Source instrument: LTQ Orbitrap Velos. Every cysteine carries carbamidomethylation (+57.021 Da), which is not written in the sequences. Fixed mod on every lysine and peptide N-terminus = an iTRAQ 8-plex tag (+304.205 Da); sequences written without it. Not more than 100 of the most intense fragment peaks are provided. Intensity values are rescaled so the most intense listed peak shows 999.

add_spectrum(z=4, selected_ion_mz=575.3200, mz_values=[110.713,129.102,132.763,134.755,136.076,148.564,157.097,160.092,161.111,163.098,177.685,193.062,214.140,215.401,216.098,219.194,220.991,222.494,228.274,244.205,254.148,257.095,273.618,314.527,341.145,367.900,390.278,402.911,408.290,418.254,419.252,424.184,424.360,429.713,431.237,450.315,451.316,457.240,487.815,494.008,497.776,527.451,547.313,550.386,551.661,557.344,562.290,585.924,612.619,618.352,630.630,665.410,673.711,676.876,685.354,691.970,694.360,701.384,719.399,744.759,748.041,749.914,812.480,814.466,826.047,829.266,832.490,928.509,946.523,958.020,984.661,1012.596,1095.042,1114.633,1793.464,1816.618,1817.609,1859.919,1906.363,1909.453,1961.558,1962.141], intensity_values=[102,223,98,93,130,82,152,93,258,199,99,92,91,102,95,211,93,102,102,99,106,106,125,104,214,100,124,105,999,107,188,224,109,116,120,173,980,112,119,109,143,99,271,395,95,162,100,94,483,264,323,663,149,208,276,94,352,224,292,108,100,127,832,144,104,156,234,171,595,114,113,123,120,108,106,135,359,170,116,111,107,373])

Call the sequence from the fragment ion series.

Precursor m/z = 575.3200, charge = 4+, neutral mass = 2297.251 Da.

The y series is read from the C-terminus and starts from water plus a proton (19.018):
y1 451.316: +432.298 = K(+304.21)
y2 550.386: +99.070 = V
y3 665.410: +115.024 = D
y4 812.480: +147.070 = F
y6 1012.596: +200.116 = a gap, perhaps L/I + S, or T + V
Beyond the last y ion, up to the whole peptide (MH+): 1285.66 = an unassigned stretch

b series read N-terminus first; origin at a proton (1.007):
b1 419.252: +418.245 = N with the terminal +304.21
b2 547.313: +128.061 = Q
b3 618.352: +71.039 = A
b4 719.399: +101.047 = T
b5 832.490: +113.091 = L/I
b6 946.523: +114.033 = N

b 946.523 plus y 1012.596 differs from the neutral mass plus two protons by 340.15 = an unassigned stretch

Putting the steps together: NQATLN[340.15 Da][200.116 Da]FDVK. This is not a full sequence. L stands for leucine or isoleucine, which have the same mass.

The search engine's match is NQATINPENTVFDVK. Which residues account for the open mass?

The gap of 340.15 is PEN, calculated 340.138.
The gap of 200.116 is TV, calculated 200.116.
Peptide mass: 2297.248 Da (calculated).

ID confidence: 99%
Labelled peaks: 341.145 [internal-NPE]; 419.252 [b1]; 451.316 [y1]; 547.313 [b2]; 550.386 [y2]; 618.352 [b3]; 665.410 [y3]; 676.876 [y9++]; 701.384 [b4-H2O]; 719.399 [b4]; 812.480 [y4]; 814.466 [b5-H2O]; 832.490 [b5]; 928.509 [b6-H2O]; 946.523 [b6]; 1012.596 [y6]